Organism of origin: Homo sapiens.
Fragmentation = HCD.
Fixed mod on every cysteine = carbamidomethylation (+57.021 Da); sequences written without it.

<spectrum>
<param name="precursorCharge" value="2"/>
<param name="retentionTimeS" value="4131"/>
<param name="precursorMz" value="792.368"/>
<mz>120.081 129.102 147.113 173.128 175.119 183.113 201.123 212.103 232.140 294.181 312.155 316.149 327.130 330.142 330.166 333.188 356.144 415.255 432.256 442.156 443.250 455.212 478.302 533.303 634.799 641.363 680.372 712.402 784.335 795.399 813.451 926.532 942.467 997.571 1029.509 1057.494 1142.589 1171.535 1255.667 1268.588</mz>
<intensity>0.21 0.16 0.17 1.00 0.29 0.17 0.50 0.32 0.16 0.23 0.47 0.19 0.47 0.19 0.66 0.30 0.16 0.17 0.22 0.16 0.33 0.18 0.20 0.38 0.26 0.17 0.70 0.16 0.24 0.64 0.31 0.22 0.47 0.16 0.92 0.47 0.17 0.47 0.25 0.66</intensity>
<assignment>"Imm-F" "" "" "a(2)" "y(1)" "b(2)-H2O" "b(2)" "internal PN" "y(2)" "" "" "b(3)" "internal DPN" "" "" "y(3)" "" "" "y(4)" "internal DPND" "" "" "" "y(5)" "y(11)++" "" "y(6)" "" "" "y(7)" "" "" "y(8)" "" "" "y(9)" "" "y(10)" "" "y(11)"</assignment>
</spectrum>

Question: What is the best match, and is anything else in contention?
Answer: SLDPNDFDFTVTGR (confidence 0.99)

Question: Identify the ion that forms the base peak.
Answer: The peak at m/z 173.128 belongs to a(2), i.e. the first 2 residues (SL), charge 1+, minus CO.

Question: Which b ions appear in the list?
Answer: b2 and b3.